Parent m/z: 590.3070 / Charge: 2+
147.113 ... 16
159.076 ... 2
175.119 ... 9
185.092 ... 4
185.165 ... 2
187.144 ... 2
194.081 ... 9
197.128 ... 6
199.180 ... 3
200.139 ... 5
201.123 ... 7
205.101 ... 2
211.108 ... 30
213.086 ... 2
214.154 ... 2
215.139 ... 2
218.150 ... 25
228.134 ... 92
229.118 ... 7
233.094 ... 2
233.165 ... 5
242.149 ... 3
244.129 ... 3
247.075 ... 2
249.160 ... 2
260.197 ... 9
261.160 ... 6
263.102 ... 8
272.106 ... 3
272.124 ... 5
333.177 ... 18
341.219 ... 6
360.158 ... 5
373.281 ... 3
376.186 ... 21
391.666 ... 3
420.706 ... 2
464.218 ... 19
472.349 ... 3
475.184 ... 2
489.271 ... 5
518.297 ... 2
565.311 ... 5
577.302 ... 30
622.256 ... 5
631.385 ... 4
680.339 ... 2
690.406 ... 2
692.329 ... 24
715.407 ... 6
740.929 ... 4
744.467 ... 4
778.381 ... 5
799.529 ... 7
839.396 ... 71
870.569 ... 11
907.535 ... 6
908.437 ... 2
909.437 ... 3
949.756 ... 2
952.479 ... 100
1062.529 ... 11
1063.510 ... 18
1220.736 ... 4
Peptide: VQIFDLMDAK [0.99]
Modifications: none
Chemical formula: C53H86N12O16S
Precursor mass error: -0.9 ppm
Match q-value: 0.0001
Measured neutral mass: 1178.599 Da
Interpreted peaks: y1+ at 147.11, a2+ at 200.14, y2-NH3+ at 201.12, b2-NH3+ at 211.11, int QI-CO at 214.15, y2+ at 218.15, b2+ at 228.13, int DL at 229.12, int IF-CO at 233.17, int QI at 242.15, int MD at 247.08, int IF at 261.16, int FD at 263.10, y3+ at 333.18, b3+ at 341.22, int DLM at 360.16, int IFD at 376.19, y4+ at 464.22, int DLMD at 475.18, int IFDL at 489.27, y5+ at 577.30, y6+ at 692.33, y7+ at 839.40, y8+ at 952.48, y9-H2O+ at 1062.53, y9-NH3+ at 1063.51

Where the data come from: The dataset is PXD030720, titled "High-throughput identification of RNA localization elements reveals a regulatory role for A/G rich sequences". Sample from Mus musculus. Conditions of this sample: material: RNA pull-down eluate from differentiated neuronal cell lysate; extract: desthiobiotinylated RNA affinity purification. Cleavage enzyme: trypsin. Instrument | Q Exactive HF. The software merged each recognised isotope cluster into one peak at charge 1.